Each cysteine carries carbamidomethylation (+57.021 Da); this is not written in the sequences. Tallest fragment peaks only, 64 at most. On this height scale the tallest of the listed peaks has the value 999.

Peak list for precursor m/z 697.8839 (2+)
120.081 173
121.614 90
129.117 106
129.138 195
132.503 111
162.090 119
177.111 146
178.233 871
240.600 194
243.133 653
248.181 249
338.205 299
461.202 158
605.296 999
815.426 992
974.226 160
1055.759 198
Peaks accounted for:
605.296  y5
815.426  y7
338.205  b3
243.133  int. LE
Proposed sequence: (-17.03)-QLLELPLPETMK
Estimated confidence: high
Mods: cyclisation to pyroglutamate on the N-terminus | Calculated monoisotopic mass: 1393.7527 Da | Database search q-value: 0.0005 | Organism: Trichoplusia ni

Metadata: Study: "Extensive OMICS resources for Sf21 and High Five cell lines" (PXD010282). The study covers Spodoptera frugiperda and Trichoplusia ni. The sample: strain: High Five; material: cells; extract: tryptic peptides, high pH reversed-phase prefractionated; method: MaxQuant Andromeda peak list, HCD FTMS. Enzyme used for proteolysis: trypsin. Fragment m/z values are singly charged equivalents where a charge could be assigned, and as recorded otherwise.